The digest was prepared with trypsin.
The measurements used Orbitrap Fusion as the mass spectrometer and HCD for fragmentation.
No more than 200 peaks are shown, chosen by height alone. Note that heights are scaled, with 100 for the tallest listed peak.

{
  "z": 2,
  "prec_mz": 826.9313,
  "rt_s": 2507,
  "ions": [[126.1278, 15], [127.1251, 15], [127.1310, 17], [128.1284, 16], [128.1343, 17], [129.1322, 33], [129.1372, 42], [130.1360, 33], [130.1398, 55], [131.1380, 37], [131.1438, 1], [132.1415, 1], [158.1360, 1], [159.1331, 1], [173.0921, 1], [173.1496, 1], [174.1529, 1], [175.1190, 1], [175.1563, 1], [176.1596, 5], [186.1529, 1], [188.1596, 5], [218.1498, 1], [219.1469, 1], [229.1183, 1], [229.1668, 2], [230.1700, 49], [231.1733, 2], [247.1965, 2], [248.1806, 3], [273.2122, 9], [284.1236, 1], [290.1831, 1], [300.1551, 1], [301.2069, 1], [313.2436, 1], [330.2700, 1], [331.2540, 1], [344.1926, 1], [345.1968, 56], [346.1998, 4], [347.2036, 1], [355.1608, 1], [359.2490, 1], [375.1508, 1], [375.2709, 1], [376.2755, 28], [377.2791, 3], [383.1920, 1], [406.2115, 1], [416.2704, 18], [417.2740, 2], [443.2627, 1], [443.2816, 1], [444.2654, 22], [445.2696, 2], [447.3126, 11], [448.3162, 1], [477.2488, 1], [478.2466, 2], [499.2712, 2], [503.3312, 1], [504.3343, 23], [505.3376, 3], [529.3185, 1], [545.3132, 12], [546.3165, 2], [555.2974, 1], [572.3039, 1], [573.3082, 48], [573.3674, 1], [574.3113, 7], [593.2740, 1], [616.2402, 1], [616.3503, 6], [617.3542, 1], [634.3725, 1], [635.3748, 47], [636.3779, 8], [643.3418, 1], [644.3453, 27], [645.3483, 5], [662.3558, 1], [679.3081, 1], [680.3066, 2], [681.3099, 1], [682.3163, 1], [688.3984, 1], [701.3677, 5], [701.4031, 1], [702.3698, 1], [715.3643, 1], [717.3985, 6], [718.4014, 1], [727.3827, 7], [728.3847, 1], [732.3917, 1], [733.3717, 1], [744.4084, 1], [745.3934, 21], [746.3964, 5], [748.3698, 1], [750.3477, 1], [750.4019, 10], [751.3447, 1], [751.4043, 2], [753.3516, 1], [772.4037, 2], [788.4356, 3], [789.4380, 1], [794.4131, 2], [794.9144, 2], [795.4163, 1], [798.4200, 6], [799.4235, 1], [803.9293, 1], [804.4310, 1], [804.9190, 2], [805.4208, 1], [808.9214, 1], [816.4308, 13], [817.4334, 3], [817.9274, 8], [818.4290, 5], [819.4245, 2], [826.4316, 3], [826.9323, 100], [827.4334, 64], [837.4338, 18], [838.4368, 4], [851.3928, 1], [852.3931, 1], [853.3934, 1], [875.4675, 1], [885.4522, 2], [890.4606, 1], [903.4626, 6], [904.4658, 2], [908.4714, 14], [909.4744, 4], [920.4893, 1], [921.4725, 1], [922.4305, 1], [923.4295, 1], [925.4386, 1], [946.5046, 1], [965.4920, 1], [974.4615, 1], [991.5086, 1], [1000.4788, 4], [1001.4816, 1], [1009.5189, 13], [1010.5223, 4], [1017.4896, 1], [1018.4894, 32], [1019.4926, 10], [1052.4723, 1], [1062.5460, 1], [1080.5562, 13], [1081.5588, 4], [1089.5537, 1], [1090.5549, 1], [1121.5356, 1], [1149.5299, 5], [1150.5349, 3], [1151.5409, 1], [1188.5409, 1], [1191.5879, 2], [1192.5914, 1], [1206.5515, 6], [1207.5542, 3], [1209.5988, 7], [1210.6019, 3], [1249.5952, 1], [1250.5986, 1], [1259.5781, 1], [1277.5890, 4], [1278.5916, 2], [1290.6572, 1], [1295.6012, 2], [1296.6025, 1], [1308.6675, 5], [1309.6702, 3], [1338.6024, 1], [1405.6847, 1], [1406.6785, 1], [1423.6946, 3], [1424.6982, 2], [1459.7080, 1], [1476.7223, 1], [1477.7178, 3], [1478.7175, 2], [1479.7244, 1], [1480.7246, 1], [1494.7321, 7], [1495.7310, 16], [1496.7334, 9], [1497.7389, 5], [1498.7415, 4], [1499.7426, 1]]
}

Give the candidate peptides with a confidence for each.
[+229.1629]-DVEATASDMGAK[+229.1629] (99%)

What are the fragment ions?
126.1278 -> tag reporter, 127.1251 -> tag reporter, 127.1310 -> tag reporter, 128.1284 -> tag reporter, 128.1343 -> tag reporter, 129.1322 -> tag reporter, 129.1372 -> tag reporter, 130.1360 -> tag reporter, 130.1398 -> tag reporter, 131.1380 -> tag reporter, 131.1438 -> tag reporter, 132.1415 -> tag reporter isotope, 173.0921 -> int(AT), 229.1183 -> int(VE), 230.1700 -> cleaved tag, 231.1733 -> cleaved tag isotope, 300.1551 -> int(VEA), 345.1968 -> b1, 346.1998 -> b1 isotope, 347.2036 -> b1 2nd isotope, 359.2490 -> y1-NH3, 375.1508 -> int(TASD), 376.2755 -> y1, 377.2791 -> y1 isotope, 416.2704 -> a2, 417.2740 -> a2 isotope, 444.2654 -> b2, 445.2696 -> b2 isotope, 447.3126 -> y2, 448.3162 -> y2 isotope, 504.3343 -> y3, 505.3376 -> y3 isotope, 545.3132 -> a3, 546.3165 -> a3 isotope, 555.2974 -> b3-H2O, 573.3082 -> b3, 574.3113 -> b3 isotope, 616.3503 -> a4, 617.3542 -> a4 isotope, 635.3748 -> y4, 636.3779 -> y4 isotope, 644.3453 -> b4, 645.3483 -> b4 isotope, 717.3985 -> a5, 718.4014 -> a5 isotope, 727.3827 -> b5-H2O, 728.3847 -> b5-H2O isotope, 732.3917 -> y5-H2O, 733.3717 -> y5-NH3, 745.3934 -> b5, 746.3964 -> b5 isotope, 750.4019 -> y5, 751.4043 -> y5 isotope, 788.4356 -> a6, 789.4380 -> a6 isotope, 798.4200 -> b6-H2O, 799.4235 -> b6-H2O isotope, 816.4308 -> b6, 817.4334 -> b6 isotope, 817.9274 -> p-H2O++, 818.4290 -> p-H2O++ isotope, 826.9323 -> p++, 827.4334 -> p++ isotope, 837.4338 -> y6, 838.4368 -> y6 isotope, 875.4675 -> a7, 885.4522 -> b7-H2O, 890.4606 -> y7-H2O, 903.4626 -> b7, 904.4658 -> b7 isotope, 908.4714 -> y7, 909.4744 -> y7 isotope, 991.5086 -> y8-H2O, 1000.4788 -> b8-H2O, 1001.4816 -> b8-H2O isotope, 1009.5189 -> y8, 1010.5223 -> y8 isotope, 1018.4894 -> b8, 1019.4926 -> b8 isotope, 1062.5460 -> y9-H2O, 1080.5562 -> y9, 1081.5588 -> y9 isotope, 1121.5356 -> a9, 1149.5299 -> b9, 1150.5349 -> b9 isotope, 1151.5409 -> b9 2nd isotope, 1188.5409 -> b10-H2O, 1191.5879 -> y10-H2O, 1192.5914 -> y10-H2O isotope, 1206.5515 -> b10, 1207.5542 -> b10 isotope, 1209.5988 -> y10, 1210.6019 -> y10 isotope, 1249.5952 -> a11, 1250.5986 -> a11 isotope, 1259.5781 -> b11-H2O, 1277.5890 -> b11, 1278.5916 -> b11 isotope, 1290.6572 -> y11-H2O, 1308.6675 -> y11, 1309.6702 -> y11 isotope

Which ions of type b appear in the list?
b1, b2, b3, b4, b5, b6, b7, b8, b9, b10 and b11.

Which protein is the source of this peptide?
AT15809p (mfas-RK, E8NH73), residues 314 to 325 (not unique: other genes encoding it, 4).

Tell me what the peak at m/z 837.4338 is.
The signal at m/z 837.4338 is annotated y6: the last 6 residues (SDMGAK), charge 1+.

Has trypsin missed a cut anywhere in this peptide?
No site was missed.